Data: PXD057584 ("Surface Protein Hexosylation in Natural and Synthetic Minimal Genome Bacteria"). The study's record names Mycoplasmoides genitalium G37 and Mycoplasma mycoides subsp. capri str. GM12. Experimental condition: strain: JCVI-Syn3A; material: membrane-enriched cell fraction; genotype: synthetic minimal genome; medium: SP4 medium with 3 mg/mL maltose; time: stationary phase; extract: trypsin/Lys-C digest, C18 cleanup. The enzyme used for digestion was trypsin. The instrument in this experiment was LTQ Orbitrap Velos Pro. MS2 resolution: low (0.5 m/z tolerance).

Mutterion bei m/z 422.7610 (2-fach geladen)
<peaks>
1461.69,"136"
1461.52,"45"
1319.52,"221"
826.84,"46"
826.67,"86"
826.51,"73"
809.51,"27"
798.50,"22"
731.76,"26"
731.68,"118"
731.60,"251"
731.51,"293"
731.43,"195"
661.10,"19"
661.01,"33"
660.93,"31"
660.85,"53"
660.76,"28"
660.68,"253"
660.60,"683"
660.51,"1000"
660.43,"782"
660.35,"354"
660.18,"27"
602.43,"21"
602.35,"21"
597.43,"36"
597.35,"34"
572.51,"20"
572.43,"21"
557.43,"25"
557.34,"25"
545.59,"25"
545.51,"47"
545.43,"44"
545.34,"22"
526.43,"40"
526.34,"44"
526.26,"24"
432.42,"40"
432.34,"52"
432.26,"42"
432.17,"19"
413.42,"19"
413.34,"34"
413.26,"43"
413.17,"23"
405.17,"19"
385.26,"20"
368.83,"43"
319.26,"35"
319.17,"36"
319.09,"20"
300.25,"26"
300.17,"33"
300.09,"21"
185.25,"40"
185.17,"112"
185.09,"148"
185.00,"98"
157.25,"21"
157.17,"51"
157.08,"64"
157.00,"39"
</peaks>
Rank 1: IADLLATK
Est. probability: 0.99
PTMs: none
Elemental formula: C38H69N9O12
Calculated mass: 843.5066 Da
Mass error: +1.0 ppm
Intensity explained: 28%
Bond coverage: 6 of 7
From protein: Pyruvate kinase (pyk, A0AAE2JT26)
Precursor neutral mass: 843.507 Da
Termini: one end was not made by the enzyme
What each peak is: y3 (319.17); y4 (432.34); y5 (545.51); y6 (660.51); y7 (731.51); b2 (185.09); b3 (300.17); b4 (413.26); b5 (526.34); b6 (597.43); a2 (157.08)